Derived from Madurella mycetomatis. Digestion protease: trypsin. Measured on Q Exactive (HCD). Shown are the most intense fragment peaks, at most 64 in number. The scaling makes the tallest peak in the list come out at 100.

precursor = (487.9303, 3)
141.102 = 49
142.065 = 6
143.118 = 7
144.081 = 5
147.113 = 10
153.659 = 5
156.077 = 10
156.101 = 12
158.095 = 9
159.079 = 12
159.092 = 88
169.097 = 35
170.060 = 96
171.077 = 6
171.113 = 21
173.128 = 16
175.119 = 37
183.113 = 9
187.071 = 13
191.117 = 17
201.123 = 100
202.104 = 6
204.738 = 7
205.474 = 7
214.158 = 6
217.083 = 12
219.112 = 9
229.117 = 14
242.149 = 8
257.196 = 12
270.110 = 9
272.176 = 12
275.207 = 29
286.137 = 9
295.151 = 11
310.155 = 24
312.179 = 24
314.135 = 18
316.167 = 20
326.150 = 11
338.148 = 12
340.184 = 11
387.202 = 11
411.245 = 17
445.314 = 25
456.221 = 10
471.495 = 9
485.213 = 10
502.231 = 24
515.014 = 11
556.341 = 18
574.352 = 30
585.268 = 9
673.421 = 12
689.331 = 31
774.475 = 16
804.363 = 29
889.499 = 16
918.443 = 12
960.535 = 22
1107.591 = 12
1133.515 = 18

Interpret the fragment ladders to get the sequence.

Precursor record: m/z 487.9303 | charge 3+ | neutral mass 1460.769 Da.

y ions: C-terminus first, starting mass water plus a proton (19.018):
y1 147.113: +128.095 = K
y2 275.207: +128.094 = K
y4 445.314: +170.107 = tentatively A + V, or G + L/I, order unknown
y5 574.352: +129.038 = E
y6 673.421: +99.069 = V
y7 774.475: +101.054 = T
y8 889.499: +115.024 = D
y9 960.535: +71.036 = A
y10 1107.591: +147.056 = F
The whole peptide (MH+) lies 354.19 above the last y ion, matching an unread stretch

Combined: [354.19]FADTVE[170.107]KK. These steps give only the mass of each gap.

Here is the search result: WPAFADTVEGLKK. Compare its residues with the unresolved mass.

The gap of 354.19 is WPA, calculated 354.169.
The gap of 170.107 is GL, calculated 170.106.
Peptide mass: 1460.766 Da (calculated).

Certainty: 99%
Assignments:
mz,ion
159.092,imm(W)
574.352,y5
275.207,y2
445.314,y4
502.231,int. PAFAD
960.535,y9
316.167,int. PAF
556.341,y5-H2O
889.499,y8
774.475,y7
1107.591,y10
257.196,y2-H2O
673.421,y6
387.202,int. PAFA
147.113,y1
286.137,int. VEG